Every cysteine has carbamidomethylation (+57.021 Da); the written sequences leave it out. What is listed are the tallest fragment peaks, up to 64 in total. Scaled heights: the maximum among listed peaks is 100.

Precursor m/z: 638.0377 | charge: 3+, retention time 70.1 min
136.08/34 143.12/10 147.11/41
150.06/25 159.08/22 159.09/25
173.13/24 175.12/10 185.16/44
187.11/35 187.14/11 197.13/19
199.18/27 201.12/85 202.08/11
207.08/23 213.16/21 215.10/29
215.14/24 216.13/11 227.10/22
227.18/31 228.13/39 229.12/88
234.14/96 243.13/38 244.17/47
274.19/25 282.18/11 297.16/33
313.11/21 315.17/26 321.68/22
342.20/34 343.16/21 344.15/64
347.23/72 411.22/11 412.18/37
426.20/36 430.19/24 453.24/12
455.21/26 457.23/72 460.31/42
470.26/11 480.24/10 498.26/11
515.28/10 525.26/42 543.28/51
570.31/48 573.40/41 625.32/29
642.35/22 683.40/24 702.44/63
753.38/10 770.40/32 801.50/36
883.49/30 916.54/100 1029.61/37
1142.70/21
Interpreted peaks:
y1 147.11
internal-IV-28 185.16
internal-DV-28 187.11
internal-LL-28 199.18
a2 201.12
internal-NS 202.08
internal-IV 213.16
internal-DV 215.10
internal-EL-28 215.14
y2-18 216.13
internal-LL 227.18
internal-VQ 228.13
b2 229.12
y2 234.14
internal-EL 243.13
a3 315.17
internal-LLD 342.20
b3 343.16
internal-DVE 344.15
y3 347.23
b4-18 412.18
b4 430.19
internal-LDVE 457.23
y4 460.31
internal-QLLD 470.26
a5 515.28
b5-18 525.26
b5 543.28
y5 573.40
b6-17 625.32
b6 642.35
y6 702.44
b7-17 753.38
b7 770.40
y7 801.50
b8 883.49
y8 916.54
y9 1029.61
y10 1142.70
Proposed sequence: VENSIVQLLDVELLLSK - confident
Elemental formula: C86H150N20O28
Theoretical neutral mass: 1911.0928 Da
Share of listed intensity explained: 73%
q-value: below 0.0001
Protein: Chemotaxis protein, CheW-like (VSAL_II0498, B6ERC0)
Protein positions: 130-146
Organism: Aliivibrio salmonicida
Stretches of unproven order: V1-E2

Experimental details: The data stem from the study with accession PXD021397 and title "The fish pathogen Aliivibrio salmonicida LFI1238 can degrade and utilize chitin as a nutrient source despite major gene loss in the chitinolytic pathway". The specimen is from Aliivibrio salmonicida LFI1238. Recorded for this sample: strain: LFI1238; medium: minimal medium with 1% beta-chitin as sole carbon source; time: mid-exponential phase. Digested with trypsin. Fragment spectra were generated by HCD and measured on Q Exactive.